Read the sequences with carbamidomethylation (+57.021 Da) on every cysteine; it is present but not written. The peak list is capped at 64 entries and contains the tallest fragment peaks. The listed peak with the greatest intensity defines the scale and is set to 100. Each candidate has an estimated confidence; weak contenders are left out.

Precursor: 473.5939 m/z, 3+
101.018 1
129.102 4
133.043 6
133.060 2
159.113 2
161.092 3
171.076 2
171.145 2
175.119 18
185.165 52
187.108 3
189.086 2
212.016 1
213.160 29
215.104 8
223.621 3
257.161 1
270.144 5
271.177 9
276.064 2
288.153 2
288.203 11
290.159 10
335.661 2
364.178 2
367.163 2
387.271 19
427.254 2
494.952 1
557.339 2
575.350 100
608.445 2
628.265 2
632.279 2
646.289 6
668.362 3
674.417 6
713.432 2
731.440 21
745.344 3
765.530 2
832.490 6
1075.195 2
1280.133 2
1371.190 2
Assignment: LVVDCTGVTSVLR, 99%
Modified residues: only the fixed ones
Molecular formula: C60H107N17O20S
Cleavages seen: 9 of 12
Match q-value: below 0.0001
Source protein: Putative digeranylgeranylglycerophospholipid reductase (NVIE_012510, A0A060HFV5)
Organism: Nitrososphaera viennensis
Neutral mass: 1417.760 Da
Interpreted peaks:
101.018 1 unassigned
129.102 4 unassigned
133.043 6 C(cam) immonium
133.060 2 unassigned
159.113 2 int SV-CO
161.092 3 int TS-CO
171.076 2 int TS-H2O
171.145 2 unassigned
175.119 18 y1+
185.165 52 a2+
187.108 3 int SV
189.086 2 int TS
212.016 1 unassigned
213.160 29 b2+
215.104 8 int VD
223.621 3 unassigned
257.161 1 unassigned
270.144 5 int VTS-H2O
271.177 9 y2-NH3+
276.064 2 int DC
288.153 2 int VTS
288.203 11 y2+
290.159 10 unassigned
335.661 2 unassigned
364.178 2 unassigned
367.163 2 unassigned
387.271 19 y3+
427.254 2 b4+
494.952 1 unassigned
557.339 2 y5-H2O+
575.350 100 y5+
608.445 2 unassigned
628.265 2 unassigned
632.279 2 unassigned
646.289 6 unassigned
668.362 3 unassigned
674.417 6 y6+
713.432 2 y7-H2O+
731.440 21 y7+
745.344 3 unassigned
765.530 2 unassigned
832.490 6 y8+
1075.195 2 unassigned
1280.133 2 unassigned
1371.190 2 unassigned

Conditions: The sample was obtained from Nitrososphaera viennensis EN76. Experimental condition: strain: EN76; material: cells; treatment: copper limitation (TETA chelator); time: 13 days; extract: TRIzol protein extract. Digest: trypsin. Instrument = Q Exactive Plus. Fragment peaks have been charge-reduced to 1+ wherever their charge could be determined.